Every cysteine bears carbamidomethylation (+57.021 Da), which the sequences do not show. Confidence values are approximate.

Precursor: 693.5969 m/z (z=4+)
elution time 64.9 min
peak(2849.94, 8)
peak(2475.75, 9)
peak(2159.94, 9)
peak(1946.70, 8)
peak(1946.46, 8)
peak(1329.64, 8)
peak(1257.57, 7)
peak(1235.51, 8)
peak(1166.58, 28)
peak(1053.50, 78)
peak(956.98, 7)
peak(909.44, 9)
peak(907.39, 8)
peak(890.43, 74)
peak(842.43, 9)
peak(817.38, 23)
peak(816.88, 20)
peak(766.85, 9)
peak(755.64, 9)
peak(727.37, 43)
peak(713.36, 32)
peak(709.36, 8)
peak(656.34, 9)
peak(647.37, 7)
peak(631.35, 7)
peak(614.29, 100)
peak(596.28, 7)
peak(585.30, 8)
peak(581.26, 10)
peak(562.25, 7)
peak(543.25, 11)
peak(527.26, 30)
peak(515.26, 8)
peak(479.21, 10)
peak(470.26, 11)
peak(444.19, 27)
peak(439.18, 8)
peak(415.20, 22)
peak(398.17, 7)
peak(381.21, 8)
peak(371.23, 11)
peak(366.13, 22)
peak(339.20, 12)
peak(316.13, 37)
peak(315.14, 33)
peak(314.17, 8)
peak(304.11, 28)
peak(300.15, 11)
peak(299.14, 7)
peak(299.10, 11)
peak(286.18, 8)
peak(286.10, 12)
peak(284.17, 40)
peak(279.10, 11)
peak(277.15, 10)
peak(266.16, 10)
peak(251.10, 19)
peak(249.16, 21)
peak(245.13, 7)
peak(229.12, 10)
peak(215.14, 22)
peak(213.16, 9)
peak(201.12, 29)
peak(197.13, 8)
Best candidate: GAWEVIGIEALTSDYLYYISNEHK - 99%
Molecular formula: C128H187N29O40
Precursor mass error: +3.4 ppm
Matched intensity: 79%
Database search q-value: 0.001
Neutral mass: 2770.358 Da
Assignments: 614.29 [y5] | 1053.50 [y8] | 890.43 [y7] | 727.37 [y6] | 284.17 [y2] | 316.13 [internal WE] | 315.14 [b3] | 713.36 [b7] | 527.26 [y4] | 201.12 [internal IS] | 1166.58 [y9] | 304.11 [internal TSD] | 444.19 [b4] | 817.38 [y13^2+i] | 415.20 [internal WEV] | 215.14 [internal LT] | 366.13 [internal SDY] | 249.16 [internal YL-CO] | 816.88 [y13^2] | 251.10 [internal DY-CO] | 286.10 [internal TSD-H2O] | 300.15 [internal GIE] | 543.25 [b5] | 279.10 [internal DY] | 479.21 [internal SDYL] | 229.12 [internal EV] | 277.15 [internal YL] | 266.16 [y2-H2O] | 213.16 [internal VI] | 656.34 [b6] | 709.36 [y6-H2O] | 1329.64 [y10] | 286.18 [internal ALT] | 515.26 [a5] | 197.13 [internal LT-H2O] | 314.17 [internal IEA] | 596.28 [y5-H2O]

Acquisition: Proteolytic enzyme: trypsin. MS2 spectra: HCD, acquired on Q Exactive.